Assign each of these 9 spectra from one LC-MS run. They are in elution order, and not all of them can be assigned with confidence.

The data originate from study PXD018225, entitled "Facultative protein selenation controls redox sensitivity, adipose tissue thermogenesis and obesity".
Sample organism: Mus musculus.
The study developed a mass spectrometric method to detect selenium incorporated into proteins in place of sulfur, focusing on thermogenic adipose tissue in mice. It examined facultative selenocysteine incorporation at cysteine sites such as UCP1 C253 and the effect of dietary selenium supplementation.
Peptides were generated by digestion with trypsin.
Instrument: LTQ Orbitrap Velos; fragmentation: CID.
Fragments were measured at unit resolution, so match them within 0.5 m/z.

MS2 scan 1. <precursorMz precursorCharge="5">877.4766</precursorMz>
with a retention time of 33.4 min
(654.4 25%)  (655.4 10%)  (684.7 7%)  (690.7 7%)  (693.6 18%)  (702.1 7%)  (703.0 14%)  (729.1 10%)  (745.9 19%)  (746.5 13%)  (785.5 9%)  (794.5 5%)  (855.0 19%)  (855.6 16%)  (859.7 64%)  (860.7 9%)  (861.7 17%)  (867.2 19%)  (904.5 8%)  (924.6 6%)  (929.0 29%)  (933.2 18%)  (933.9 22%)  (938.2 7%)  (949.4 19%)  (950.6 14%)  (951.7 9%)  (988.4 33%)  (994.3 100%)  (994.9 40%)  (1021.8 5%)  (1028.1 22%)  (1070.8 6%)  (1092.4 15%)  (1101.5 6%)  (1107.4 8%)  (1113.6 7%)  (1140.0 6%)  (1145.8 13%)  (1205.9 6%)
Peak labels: 654.4: b4 | 655.4: b4 M+1 | 861.7: y21(3+) | 867.2: y5 | 929.0: y14(2+) | 949.4: b7 | 950.6: b7 M+1 | 994.3: y25(3+)
Candidates, best first:
1. [+229.1629]-QPQAPPTPQQTPATQTQGLPTQAQATPQHQQQHLLK[+229.1629] with an M+1 precursor [50%]

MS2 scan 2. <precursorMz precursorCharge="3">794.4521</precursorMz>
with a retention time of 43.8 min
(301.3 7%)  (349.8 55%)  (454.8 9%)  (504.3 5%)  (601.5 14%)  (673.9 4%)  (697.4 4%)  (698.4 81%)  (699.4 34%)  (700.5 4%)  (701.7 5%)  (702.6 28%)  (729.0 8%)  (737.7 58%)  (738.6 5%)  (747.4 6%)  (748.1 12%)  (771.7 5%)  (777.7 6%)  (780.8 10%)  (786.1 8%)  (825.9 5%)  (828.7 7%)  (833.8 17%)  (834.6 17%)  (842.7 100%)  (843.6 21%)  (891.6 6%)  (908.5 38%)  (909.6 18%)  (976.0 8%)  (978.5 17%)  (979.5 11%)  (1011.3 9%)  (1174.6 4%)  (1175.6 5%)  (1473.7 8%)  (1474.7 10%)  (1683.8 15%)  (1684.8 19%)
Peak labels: 301.3: y4(2+) | 349.8: y5(2+) | 454.8: y7(2+) | 504.3: y3 | 601.5: y4 | 698.4: y5 | 699.4: y5 M+1 | 702.6: y12(2+) | 737.7: b14(2+) | 786.1: b15(2+) | 833.8: b16-H2O(2+) or b16-NH3(2+) | 842.7: b16(2+) | 908.5: y7 | 909.6: y7 M+1 | 976.0: y17(2+) | 978.5: b9 | 979.5: b9 M+1 | 1011.3: y18(2+) | 1174.6: b11 | 1473.7: b14 | 1683.8: b16 | 1684.8: b16 M+1
Candidates, best first:
1. NFVAPHLAQPVGNQPLPPGAK[+229.1629] [90%]
Mass error: +5.3 ppm
Protein match: FAST kinase domain-containing protein 4 (Tbrg4, Q91YM4)

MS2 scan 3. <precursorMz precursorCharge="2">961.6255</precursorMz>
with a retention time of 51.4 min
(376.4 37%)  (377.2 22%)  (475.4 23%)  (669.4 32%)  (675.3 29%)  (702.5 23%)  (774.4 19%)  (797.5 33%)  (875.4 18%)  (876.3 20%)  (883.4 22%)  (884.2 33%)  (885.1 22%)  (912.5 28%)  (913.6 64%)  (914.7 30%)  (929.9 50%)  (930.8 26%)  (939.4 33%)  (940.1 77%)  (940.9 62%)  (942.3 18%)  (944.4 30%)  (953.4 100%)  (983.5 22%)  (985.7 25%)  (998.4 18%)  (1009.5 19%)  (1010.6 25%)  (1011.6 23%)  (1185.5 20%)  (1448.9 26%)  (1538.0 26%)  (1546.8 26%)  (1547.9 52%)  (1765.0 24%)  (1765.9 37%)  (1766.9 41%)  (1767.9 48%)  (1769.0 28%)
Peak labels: 376.4: y1 | 475.4: y2 | 702.5: y5 | 797.5: y6-H2O | 912.5: y7 | 983.5: y8 | 1009.5: b8
Candidates, best first:
1. [+229.1629]-RGPVVTVAPLGAVVK[+229.1629] with an M+1 precursor [55%]

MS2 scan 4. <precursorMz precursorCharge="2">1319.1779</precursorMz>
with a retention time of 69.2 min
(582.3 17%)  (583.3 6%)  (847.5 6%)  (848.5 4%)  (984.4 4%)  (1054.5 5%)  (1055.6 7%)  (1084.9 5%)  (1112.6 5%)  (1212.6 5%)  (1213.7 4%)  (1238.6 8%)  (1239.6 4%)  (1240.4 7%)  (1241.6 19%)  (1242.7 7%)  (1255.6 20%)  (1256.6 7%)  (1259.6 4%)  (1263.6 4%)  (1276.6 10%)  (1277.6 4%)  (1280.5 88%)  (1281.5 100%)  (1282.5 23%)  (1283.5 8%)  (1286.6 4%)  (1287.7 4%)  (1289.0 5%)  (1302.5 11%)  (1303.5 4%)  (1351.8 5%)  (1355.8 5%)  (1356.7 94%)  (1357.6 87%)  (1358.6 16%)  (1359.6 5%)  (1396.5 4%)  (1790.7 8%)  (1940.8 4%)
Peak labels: 582.3: y4 | 583.3: y4 M+1 | 847.5: b3 | 848.5: b3 M+1 | 984.4: b4 | 1054.5: y8 | 1112.6: b5 | 1241.6: b6 | 1242.7: b6 M+1 | 1263.6: y10-NH3 | 1280.5: y10 | 1356.7: b7 | 1357.6: b7 M+1
Candidates, best first:
1. [+229.1629]-MK[+229.1629]EHQEDPEMLIDLMYR with an M+1 precursor [98%]
Protein match: Dedicator of cytokinesis protein 7 (Dock7, Q8R1A4)

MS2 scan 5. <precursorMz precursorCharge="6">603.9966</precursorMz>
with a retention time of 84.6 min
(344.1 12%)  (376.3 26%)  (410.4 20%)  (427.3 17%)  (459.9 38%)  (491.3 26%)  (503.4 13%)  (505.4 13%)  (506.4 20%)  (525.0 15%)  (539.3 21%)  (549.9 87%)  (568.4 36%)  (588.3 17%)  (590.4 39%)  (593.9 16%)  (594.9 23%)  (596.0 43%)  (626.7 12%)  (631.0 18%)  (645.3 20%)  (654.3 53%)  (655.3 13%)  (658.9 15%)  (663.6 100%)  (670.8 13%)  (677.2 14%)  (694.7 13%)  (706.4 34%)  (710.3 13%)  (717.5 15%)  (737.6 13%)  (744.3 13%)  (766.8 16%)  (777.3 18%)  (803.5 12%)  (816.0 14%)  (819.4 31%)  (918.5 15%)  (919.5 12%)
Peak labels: 376.3: y1 | 459.9: b6(2+) | 491.3: y2 | 506.4: y4(2+) | 549.9: y5(2+) | 596.0: b9(2+) | 654.3: y3 | 655.3: y3 M+1 | 663.6: y12(3+) | 706.4: b4 | 816.0: b13(2+) | 819.4: b5 | 918.5: b6
Candidates, best first:
1. [+229.1629]-YAELLVSQGVVNQPEYEEEISK[+229.1629]YDK[+229.1629] with an M+1 precursor [98%]
Protein match: 2-oxoglutarate dehydrogenase complex component E1 (Ogdh, Q60597)

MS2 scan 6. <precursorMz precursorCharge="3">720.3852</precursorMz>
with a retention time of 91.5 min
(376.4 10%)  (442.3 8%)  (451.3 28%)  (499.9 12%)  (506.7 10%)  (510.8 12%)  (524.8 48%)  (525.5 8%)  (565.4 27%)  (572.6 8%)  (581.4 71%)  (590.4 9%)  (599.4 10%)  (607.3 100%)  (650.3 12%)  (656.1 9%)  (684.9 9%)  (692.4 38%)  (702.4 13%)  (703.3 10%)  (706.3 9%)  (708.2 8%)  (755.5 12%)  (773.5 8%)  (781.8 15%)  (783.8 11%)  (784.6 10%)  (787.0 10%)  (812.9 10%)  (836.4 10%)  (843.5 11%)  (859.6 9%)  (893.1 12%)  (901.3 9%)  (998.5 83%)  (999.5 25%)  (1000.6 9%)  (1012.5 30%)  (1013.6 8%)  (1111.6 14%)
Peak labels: 451.3: y9(2+) or b6(2+) | 499.9: y10(2+) | 524.8: b7(2+) | 581.4: b8(2+) | 650.3: b4 | 684.9: b11-H2O(2+) | 755.5: y14(2+) | 773.5: y7 | 812.9: y15(2+) | 859.6: b14(2+) | 901.3: b6 or y9 | 998.5: y10 | 999.5: y10 M+1 | 1111.6: y11
Candidates, best first:
1. [+229.1629]-TFGN[+0.9840]NHFLPGASLMGPLR [75%]
2. [+229.1629]-TFGNN[+0.9840]HFLPGASLMGPLR [5%]
The site of the modification is ambiguous.

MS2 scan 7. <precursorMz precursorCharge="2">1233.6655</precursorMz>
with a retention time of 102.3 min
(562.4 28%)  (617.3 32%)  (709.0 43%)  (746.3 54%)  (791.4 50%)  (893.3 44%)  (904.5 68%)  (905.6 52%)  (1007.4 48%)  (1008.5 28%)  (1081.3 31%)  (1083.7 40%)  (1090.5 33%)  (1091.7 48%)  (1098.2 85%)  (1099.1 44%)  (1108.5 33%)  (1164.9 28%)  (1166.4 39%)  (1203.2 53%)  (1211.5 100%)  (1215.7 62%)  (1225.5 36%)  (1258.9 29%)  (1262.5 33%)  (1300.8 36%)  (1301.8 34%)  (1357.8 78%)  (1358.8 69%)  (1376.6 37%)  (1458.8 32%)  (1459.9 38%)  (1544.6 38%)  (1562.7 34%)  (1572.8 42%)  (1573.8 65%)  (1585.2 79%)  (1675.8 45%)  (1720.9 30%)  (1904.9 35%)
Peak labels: 562.4: y3 | 617.3: b3 | 746.3: b4 | 791.4: y5 | 893.3: b5 | 904.5: y6 | 1090.5: y8 | 1166.4: b8 | 1300.8: y10 | 1301.8: y10 M+1 | 1357.8: y11 | 1358.8: y11 M+1 | 1376.6: b10 | 1458.8: y12 | 1544.6: b12-H2O | 1562.7: b12 | 1573.8: y13 | 1675.8: b13 | 1720.9: y14 | 1904.9: b15
Candidates, best first:
1. [+229.1629]-EEEEFN[+0.9840]TGPLSVLTQSVK[+229.1629] [95%]
Mass error: +9.0 ppm
Protein match: Small nuclear ribonucleoprotein Sm D2 (Snrpd2, P62317)

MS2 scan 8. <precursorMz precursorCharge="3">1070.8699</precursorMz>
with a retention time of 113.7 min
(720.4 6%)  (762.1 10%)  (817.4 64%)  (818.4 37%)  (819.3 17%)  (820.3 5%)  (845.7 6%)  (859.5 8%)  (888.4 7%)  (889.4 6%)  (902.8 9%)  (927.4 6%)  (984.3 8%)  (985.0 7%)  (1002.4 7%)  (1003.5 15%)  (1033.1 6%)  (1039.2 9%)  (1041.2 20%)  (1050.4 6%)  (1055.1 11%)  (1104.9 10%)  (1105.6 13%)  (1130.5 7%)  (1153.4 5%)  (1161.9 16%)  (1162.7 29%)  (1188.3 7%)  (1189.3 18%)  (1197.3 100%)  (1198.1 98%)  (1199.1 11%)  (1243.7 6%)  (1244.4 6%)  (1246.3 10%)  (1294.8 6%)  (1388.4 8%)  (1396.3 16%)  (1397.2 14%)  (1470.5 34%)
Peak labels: 720.4: y6 | 817.4: y7 | 818.4: y7 M+1 | 888.4: y8 | 902.8: b13(2+) | 984.3: b14(2+) or y9-H2O | 1002.4: y9 | 1104.9: b16(2+) | 1130.5: y10 | 1161.9: b17(2+) | 1197.3: b18(2+) | 1243.7: y11 | 1396.3: b22(2+)
Candidates, best first:
1. [+229.1629]-VDHFVQWGVDNYNYLQNAPPGFFPR with an M+1 precursor [40%]
2. [+229.1629]-VDHFVQWGVDN[+0.9840]YNYLQNAPPGFFPR [20%]
3. [+229.1629]-VDHFVQWGVDNYN[+0.9840]YLQNAPPGFFPR [10%]
4. [+229.1629]-VDHFVQ[+0.9840]WGVDNYNYLQNAPPGFFPR [10%]
Protein match: MICOS complex subunit Mic26 (Apoo, Q9DCZ4)

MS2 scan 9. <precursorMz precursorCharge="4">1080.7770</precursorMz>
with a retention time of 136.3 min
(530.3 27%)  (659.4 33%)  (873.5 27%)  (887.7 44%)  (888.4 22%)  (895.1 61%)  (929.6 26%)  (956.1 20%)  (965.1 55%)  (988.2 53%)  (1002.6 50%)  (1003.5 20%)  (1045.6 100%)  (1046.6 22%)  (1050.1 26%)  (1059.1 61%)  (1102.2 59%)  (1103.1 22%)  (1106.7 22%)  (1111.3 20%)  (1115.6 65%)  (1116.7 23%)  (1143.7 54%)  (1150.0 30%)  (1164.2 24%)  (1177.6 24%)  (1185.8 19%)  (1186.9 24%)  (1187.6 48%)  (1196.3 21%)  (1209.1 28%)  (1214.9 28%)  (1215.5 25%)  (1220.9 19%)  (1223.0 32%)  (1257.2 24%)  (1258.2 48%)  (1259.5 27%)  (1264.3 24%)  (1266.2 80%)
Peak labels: none made
Candidates, best first: unidentified